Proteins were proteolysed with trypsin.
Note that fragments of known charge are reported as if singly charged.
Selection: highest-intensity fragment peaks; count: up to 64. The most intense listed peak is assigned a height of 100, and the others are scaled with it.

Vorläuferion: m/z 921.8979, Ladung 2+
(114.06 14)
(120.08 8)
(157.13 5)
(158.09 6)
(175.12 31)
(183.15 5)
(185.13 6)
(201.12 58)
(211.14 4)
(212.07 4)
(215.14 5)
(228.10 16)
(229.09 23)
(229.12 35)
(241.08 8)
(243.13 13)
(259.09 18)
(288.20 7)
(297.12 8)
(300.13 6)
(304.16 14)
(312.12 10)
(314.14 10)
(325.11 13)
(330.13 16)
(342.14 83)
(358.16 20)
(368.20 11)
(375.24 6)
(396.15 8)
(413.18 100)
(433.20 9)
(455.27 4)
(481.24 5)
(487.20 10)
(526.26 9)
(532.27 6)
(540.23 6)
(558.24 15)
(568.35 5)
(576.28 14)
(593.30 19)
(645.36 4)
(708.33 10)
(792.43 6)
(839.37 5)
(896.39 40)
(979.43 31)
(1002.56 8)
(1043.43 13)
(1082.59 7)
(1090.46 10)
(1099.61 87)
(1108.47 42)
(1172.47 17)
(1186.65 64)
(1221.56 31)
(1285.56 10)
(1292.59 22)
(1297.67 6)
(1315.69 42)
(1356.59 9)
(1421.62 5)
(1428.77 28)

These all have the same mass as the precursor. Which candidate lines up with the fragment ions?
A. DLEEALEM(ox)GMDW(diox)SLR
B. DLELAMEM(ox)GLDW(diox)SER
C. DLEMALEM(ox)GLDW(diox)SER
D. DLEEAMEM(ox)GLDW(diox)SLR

A, which is DLEEALEM(ox)GMDW(diox)SLR. Count the b and y ions that match: 15 for A, 4 for B, 4 for C and 11 for D.

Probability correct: 90%
Peak assignments: 201.12 a2, 1108.47 y9-CH4SO, 896.39 y7, 229.12 b2, 175.12 y1, 979.43 y8-CH4SO, 1221.56 y10-CH4SO, 1292.59 y11-CH4SO, 358.16 b3, 593.30 y4, 1172.47 y9, 330.13 int EEA, 558.24 b5, 576.28 y4-NH3, 1043.43 y8, 708.33 y5, 487.20 b4, 1285.56 y10, 312.12 int EEA-H2O, 1356.59 y11, 288.20 y2, 375.24 y3, 540.23 b5-H2O, 158.09 y1-NH3, 839.37 y6